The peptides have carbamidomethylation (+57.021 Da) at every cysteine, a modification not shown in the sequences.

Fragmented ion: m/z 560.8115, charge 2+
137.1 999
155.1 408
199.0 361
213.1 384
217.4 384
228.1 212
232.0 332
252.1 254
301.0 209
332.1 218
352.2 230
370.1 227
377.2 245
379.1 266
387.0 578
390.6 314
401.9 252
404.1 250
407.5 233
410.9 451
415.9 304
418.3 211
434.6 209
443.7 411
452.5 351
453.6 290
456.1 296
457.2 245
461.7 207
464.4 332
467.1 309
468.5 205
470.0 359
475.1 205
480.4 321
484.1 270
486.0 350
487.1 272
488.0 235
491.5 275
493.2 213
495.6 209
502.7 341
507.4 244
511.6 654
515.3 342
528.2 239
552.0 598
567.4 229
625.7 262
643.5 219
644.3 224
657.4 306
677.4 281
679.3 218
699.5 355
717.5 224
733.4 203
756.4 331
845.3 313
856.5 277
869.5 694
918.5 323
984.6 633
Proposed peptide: K(+8.01)DIVEASSQK(+8.01) - 99%
Modified residues: a heavy SILAC label on K1 and a heavy SILAC label on K10
Calculated mass: 1119.6107 Da
Precursor mass error: -2.0 ppm
Share of listed intensity explained: 27%
Bonds covered: 6 of 9
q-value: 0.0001
Protein: Cap-specific mRNA (nucleoside-2'-O-)-methyltransferase 1 (CMTR1, Q8N1G2)
Taxon: Homo sapiens
Neutral mass: 1119.608 Da
Residues the ladder does not order: A6-Q9
Peak identities: 155.1 (y1), 528.2 (y5), 657.4 (y6), 756.4 (y7), 379.1 (y7²⁺), 869.5 (y8), 984.6 (y9), 252.1 (b2), 464.4 (b4), 137.1 (y1-H2O), 352.2 (y3-H2O), 733.4 (b7-H2O), 552.0 (p-H2O²⁺)

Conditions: The biological source of the sample is Homo sapiens. Experimental condition: strain: HEK293 Flp-In T-REx; material: whole cell lysate; medium: SILAC DMEM high glucose with 10% dialyzed FBS; time: 72 h after siRNA transfection; silac mix: TRABD siRNA versus non-targeting siRNA. Proteolysis: trypsin. Instrument: Orbitrap Ascend, HCD. Fragment masses are of low resolution, good to about 0.5 m/z.